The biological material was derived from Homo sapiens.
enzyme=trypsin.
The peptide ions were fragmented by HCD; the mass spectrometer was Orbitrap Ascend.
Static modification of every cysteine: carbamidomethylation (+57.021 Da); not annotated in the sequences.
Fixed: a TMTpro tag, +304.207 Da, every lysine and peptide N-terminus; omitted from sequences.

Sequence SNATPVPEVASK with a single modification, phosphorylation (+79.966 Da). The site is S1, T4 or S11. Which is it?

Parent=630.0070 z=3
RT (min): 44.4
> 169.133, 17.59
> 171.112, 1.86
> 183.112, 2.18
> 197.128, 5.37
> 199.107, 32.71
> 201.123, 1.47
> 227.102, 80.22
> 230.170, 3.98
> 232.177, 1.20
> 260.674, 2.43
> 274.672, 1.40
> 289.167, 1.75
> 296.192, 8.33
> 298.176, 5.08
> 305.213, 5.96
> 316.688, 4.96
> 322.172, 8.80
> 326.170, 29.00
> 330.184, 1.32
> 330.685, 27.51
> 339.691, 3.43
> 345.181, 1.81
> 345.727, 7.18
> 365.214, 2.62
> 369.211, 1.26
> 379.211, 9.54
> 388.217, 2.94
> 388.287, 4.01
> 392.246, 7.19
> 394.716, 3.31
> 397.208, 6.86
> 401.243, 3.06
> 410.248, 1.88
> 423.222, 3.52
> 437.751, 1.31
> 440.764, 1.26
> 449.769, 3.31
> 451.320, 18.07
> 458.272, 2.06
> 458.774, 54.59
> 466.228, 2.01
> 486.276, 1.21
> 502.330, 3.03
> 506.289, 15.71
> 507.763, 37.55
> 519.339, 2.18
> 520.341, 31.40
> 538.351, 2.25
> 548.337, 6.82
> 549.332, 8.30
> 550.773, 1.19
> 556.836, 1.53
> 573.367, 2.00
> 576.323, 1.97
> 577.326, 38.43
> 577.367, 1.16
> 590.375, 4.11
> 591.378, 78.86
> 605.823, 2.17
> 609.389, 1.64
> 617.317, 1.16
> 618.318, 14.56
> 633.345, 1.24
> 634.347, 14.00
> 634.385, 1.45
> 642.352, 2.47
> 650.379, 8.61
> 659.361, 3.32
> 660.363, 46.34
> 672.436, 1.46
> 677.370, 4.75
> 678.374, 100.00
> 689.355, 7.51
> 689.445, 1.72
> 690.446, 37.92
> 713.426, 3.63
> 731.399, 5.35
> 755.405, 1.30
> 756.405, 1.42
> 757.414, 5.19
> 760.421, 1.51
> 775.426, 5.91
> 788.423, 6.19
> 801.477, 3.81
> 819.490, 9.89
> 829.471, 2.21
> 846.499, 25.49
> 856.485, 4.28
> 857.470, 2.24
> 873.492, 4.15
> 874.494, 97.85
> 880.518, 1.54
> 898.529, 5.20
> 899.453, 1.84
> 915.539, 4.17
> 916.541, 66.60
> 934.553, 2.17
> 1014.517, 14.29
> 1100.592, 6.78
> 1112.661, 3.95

It sits on S11: SNATPVPEVAS[+79.9663]K. y6^2 at 507.763, b4 at 678.374 and b6 at 874.494 can be matched with the modification on S11, but not with it on T4. The ions b3 at 577.326, b4 at 678.374 and b6 at 874.494 fit S11 and not S1.

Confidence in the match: very strong, 99%
Assigned peaks:
mz,ion
169.133,int(PV-CO)
171.112,int(VA)
197.128,int(PV)
199.107,int(TP)
227.102,int(PE)
260.674,y2-H3PO4^2
296.192,y3-H3PO4^2
298.176,int(TPV)
305.213,cleaved tag
326.170,int(VPE)
345.181,y3^2
345.727,y4-H3PO4^2
369.211,int(ATPV)
392.246,b1
394.716,y4^2
397.208,int(PEVA)
410.248,y5-H3PO4^2
423.222,int(PVPE)
451.320,y1
458.774,y6-H3PO4^2
506.289,b2
507.763,y6^2
520.341,y2-H3PO4
549.332,a3
556.836,y8-H3PO4^2
577.326,b3
591.378,y3-H3PO4
605.823,y8^2
618.318,y2
650.379,a4
660.363,b4-H2O
678.374,b4
689.355,y3
690.446,y4-H3PO4
757.414,b5-H2O
775.426,b5
788.423,y4
819.490,y5-H3PO4
846.499,a6
856.485,b6-H2O
857.470,b6-NH3
874.494,b6
899.453,y5-H2O
916.541,y6-H3PO4
1014.517,y6
1100.592,b8
1112.661,y8-H3PO4